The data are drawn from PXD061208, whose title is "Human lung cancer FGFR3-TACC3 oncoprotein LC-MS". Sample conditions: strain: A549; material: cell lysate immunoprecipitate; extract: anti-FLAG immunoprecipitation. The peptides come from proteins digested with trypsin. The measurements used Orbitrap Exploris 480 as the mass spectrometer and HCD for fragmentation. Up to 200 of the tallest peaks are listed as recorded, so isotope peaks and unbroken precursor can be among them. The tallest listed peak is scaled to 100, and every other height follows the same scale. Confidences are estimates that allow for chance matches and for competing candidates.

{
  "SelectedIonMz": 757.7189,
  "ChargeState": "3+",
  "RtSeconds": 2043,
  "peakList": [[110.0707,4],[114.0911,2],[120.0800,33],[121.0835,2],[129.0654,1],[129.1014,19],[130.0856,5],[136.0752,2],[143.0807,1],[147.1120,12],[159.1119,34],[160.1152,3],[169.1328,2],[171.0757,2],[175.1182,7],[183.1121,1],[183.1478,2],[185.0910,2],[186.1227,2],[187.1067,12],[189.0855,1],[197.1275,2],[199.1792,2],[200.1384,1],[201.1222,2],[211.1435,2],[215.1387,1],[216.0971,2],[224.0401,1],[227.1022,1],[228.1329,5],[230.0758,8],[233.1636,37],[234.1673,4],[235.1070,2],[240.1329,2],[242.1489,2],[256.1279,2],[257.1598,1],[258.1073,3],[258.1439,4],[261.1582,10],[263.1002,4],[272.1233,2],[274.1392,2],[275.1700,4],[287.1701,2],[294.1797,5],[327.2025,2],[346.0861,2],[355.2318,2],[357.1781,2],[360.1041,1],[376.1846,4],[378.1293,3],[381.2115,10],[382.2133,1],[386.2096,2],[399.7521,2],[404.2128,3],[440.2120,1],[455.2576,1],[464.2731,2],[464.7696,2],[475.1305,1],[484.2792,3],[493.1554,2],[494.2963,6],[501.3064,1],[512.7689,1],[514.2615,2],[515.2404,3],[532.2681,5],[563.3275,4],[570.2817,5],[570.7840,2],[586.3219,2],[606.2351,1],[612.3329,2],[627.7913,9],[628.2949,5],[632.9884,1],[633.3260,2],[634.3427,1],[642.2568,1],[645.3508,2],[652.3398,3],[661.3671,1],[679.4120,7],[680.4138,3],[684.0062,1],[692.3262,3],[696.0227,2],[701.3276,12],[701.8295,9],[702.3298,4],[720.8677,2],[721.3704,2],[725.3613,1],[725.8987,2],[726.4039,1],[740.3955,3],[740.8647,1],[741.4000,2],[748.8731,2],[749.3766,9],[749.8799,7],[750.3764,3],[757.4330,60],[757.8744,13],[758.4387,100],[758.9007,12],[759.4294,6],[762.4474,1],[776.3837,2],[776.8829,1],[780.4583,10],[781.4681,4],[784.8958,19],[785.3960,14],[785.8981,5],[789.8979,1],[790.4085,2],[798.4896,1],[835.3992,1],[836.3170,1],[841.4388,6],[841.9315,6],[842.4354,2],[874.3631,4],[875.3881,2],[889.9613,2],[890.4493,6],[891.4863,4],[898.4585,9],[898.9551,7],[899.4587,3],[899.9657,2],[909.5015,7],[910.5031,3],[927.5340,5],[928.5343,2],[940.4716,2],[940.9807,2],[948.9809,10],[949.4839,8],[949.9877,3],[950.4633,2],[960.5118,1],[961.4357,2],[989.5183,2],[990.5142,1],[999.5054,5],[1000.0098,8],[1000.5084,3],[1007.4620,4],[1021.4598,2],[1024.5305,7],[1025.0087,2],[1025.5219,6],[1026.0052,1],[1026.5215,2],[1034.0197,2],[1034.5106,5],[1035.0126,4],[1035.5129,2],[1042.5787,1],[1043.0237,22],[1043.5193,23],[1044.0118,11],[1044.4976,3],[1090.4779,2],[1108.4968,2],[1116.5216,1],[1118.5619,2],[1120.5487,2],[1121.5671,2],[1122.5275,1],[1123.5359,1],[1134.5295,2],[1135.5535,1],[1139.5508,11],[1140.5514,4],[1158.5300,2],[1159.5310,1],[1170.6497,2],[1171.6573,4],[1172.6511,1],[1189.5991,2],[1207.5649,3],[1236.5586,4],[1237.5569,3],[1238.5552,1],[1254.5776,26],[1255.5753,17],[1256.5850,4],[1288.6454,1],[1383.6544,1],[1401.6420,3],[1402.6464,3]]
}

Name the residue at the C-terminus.
Arginine (R)

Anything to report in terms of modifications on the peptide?
No, there is none to report.

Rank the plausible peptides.
SVSTTNIAGHFNDESPLGLRR (0.99)

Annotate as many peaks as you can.
ion	m/z
y1	175.12
y7	798.49
y7^2	399.75
y8	927.53
y8^2	464.27
y11^2	652.34
y12^2	720.87
y13^2	749.38
y14^2	784.90
y15^2	841.44
y16^2	898.46
y17^2	948.98
y18^2	999.51
y19^2	1043.02
b2	187.11
b3	274.14
y13-NH3^2	740.86
y14-NH3^2	776.38
y17-NH3^2	940.47
y19-H2O^2	1034.02
y19-NH3^2	1034.51
b3-H2O	256.13
b4-H2O	357.18
b10-H2O	950.46
a2	159.11
IAG internal	242.15
imm. H	110.07
imm. F	120.08
imm. F 13C	121.08
a2 13C	160.12
y12^2 13C	721.37
y13^2 13C	749.88
y13^2 13C2	750.38
y14-NH3^2 13C	776.88
y14^2 13C	785.40
y14^2 13C2	785.90
y16^2 13C	898.96
y16^2 13C2	899.46
y16^2 13C3	899.97
y8 13C	928.53
y17-NH3^2 13C	940.98
y17^2 13C	949.48
y17^2 13C2	949.99
y18^2 13C	1000.01
y18^2 13C2	1000.51
y19-NH3^2 13C	1035.01
y19-NH3^2 13C2	1035.51
y19^2 13C	1043.52
y19^2 13C2	1044.01

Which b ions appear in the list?
b2 and b3.

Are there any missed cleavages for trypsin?
1, namely after R20.